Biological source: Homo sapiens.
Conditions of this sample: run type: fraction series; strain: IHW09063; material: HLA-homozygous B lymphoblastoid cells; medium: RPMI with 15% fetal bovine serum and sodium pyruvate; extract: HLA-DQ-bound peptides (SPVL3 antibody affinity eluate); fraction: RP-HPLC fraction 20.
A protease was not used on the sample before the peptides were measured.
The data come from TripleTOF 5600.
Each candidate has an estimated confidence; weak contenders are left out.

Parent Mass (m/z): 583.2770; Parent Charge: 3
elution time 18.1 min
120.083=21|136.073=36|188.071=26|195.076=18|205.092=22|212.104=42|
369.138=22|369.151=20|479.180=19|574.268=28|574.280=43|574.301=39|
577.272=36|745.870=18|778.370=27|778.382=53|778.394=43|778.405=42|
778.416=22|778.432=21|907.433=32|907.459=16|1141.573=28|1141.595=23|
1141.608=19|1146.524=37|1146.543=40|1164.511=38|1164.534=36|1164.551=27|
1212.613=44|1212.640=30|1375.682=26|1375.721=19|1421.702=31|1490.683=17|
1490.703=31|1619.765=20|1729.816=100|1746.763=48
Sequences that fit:
#1 QEDYAAIRDNYFRS (0.90)
Modified residues: none | Error: +7.4 ppm | Intensity explained: 22% | Bond coverage: 5 of 13 | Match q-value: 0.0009 | Measured neutral mass: 1746.809 Da | Residues the ladder does not order: A6-S14
Peak assignments: 1141.573 [y9]; 1212.613 [y10]; 1375.682 [y11]; 1490.703 [y12]; 745.870 [y12++]; 1619.765 [y13]; 577.272 [prec-H2O+++]; 479.180 [int EDYA]; 120.083 [immonium F]; 136.073 [immonium Y]